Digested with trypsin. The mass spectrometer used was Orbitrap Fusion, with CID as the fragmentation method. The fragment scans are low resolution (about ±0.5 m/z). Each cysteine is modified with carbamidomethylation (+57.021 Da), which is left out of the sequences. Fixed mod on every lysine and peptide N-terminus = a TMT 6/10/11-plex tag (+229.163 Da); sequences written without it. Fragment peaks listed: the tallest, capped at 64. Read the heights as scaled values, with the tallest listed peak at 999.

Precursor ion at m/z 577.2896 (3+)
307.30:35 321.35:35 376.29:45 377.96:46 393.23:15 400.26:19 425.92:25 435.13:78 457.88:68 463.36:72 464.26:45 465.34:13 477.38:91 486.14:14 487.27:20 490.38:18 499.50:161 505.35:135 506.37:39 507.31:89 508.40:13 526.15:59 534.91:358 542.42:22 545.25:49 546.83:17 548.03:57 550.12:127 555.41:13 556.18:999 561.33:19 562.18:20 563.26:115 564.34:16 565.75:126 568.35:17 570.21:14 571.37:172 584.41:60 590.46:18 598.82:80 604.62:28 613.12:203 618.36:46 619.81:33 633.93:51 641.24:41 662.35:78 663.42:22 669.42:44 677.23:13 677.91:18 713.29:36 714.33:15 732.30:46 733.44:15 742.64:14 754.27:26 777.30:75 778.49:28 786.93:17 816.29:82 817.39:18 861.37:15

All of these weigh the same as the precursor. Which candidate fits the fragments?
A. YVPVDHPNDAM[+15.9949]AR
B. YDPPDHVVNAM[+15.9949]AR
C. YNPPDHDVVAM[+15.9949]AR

The answer is YNPPDHDVVAM[+15.9949]AR, option C. Matched b and y ion counts: 8 for A, 11 for B and 15 for C.

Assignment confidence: very strong, 99%
Explained peaks: 563.26 = y5; 662.35 = y6 +V; 777.30 = y7 +D; 457.88 = y8^2+ +H; 507.31 = b2 +YN; 816.29 = b5 +PPD; 477.38 = b6^2+ +H; 534.91 = b7^2+ +D; 584.41 = b8^2+ +V; 633.93 = b9^2+ +V; 545.25 = y5-H2O; 571.37 = parent-H2O^3+; 508.40 = b2 13C; 564.34 = y5 13C; 663.42 = y6 13C; 817.39 = b5 13C